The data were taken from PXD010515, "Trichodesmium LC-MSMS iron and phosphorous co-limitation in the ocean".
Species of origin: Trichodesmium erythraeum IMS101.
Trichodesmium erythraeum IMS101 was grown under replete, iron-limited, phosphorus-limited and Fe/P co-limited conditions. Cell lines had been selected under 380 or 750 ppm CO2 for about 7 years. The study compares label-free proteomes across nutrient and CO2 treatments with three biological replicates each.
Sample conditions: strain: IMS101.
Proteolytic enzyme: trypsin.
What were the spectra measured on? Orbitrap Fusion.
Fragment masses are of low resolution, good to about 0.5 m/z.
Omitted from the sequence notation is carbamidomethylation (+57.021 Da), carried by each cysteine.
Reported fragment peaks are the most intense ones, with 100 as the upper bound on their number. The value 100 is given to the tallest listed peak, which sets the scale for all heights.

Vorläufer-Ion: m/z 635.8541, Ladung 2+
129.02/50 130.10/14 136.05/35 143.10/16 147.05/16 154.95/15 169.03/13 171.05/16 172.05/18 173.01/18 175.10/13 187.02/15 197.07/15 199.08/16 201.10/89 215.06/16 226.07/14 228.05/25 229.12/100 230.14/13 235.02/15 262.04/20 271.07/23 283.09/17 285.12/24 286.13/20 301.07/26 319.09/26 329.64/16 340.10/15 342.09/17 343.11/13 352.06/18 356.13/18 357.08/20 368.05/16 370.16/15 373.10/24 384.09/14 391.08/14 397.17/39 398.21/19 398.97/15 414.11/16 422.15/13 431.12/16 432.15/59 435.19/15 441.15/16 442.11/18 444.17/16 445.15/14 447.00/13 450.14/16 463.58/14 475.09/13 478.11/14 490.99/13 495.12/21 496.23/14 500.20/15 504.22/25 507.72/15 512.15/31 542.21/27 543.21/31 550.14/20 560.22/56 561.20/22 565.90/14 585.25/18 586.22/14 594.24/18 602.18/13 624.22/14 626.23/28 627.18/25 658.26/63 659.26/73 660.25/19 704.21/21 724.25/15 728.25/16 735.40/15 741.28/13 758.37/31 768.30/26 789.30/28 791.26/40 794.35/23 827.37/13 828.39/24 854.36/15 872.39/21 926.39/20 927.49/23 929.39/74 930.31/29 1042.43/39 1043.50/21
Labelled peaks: 229.12 [b2], 201.10 [a2], 929.39 [y9], 659.26 [y6], 432.15 [y4], 560.22 [y5], 129.02 [y1-18], 1042.43 [y10], 758.37 [y7], 543.21 [y5-17], 930.31 [y9 iso1], 542.21 [y5-18], 301.07 [y3-18], 319.09 [y3], 561.20 [y5 iso1], 872.39 [y8], 495.12 [b5-18], 1043.50 [y10 iso1], 262.04 [y2], 660.25 [y6 iso1], 594.24 [b6-18], 342.09 [b3], 147.05 [y1], 414.11 [y4-18], 854.36 [y8-18]
Best match: VELGNVVQIGDK (confident)
Mods: none | Formula: C55H95N15O19 | Explained intensity: 39% | Cleavages seen: 10 of 11 | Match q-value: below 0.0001 | Protein: Glycine cleavage T protein (Aminomethyl transferase) (Tery_4696, Q10VR5) | Residues: 284-295